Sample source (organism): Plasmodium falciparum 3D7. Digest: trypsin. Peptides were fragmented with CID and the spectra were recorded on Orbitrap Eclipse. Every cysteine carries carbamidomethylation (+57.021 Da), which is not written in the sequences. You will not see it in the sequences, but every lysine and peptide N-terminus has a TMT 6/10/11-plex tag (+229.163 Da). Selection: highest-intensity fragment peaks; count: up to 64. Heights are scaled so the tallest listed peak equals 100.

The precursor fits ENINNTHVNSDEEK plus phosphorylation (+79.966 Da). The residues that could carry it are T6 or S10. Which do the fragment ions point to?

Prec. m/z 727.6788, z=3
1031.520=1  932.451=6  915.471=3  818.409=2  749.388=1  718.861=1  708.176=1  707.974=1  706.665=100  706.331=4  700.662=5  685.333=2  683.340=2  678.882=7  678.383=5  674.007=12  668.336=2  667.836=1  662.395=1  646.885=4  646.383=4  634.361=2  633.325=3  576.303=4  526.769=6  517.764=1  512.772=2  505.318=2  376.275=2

The residue carrying it is S10: ENINNTHVNS(+79.97)DEEK. The ions b_7++ at 526.769, b_8++ at 576.303 and b_9++ at 633.325 fit S10 and not T6.

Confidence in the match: high
Identified fragments: y_1 = 376.275 | y_2 = 505.318 | y_3 = 634.361 | y_4 = 749.388 | b_6 = 915.471 | b_7++ = 526.769 | b_8++ = 576.303 | b_9++ = 633.325 | y_5-H3PO4 = 818.409 | y_6-H3PO4 = 932.451 | y_7-H3PO4 = 1031.520 | b_7-H2O++ = 517.764 | b_10-H3PO4++ = 667.836 | b_10-H3PO4++ M+1 = 668.336